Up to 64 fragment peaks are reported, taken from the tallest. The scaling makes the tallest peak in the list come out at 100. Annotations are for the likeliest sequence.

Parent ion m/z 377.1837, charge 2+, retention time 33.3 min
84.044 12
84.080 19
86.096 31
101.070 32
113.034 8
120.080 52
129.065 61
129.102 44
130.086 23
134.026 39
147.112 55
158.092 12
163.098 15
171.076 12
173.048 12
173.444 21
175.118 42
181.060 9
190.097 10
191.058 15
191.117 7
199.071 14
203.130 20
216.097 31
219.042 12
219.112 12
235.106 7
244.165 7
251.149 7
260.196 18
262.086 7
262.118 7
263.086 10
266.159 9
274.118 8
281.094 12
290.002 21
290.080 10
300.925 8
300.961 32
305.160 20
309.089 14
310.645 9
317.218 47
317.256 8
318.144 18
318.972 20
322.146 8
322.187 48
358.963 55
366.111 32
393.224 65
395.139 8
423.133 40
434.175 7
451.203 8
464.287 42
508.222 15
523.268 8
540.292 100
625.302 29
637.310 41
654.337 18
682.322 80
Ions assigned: 682.322 [y6], 129.065 [b2], 147.112 [y1], 120.080 [F immonium], 317.218 [y3], 129.102 [y1-H2O], 464.287 [y4], 423.133 [internal GC(cm)FG], 101.070 [a2], 366.111 [internal GC(cm)F], 86.096 [L/I immonium], 625.302 [y5], 130.086 [y1-NH3], 84.080 [K-NH3 immonium], 260.196 [y2], 290.080 [b3], 262.086 [a3]
Interpretation: AGC(cm)FGIK (very high)
Modified residues: carboxymethylation on C3; Chemical formula: C33H52N8O10S; Theoretical neutral mass: 752.3527 Da; Precursor mass error: +0.2 ppm; Source protein: SPARC (SPARC, P09486); Observed mass: 752.353 Da

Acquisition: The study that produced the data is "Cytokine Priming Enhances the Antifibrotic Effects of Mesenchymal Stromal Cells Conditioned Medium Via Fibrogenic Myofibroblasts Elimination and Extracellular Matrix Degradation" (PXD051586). Sample origin: Homo sapiens. Conditions of this sample: strain: adipose-derived mesenchymal stromal cells; material: conditioned medium; treatment: none (resting); extract: proteins retained on 3 kDa filter. Enzymatic digestion was performed using trypsin. The spectra were recorded on Orbitrap Fusion.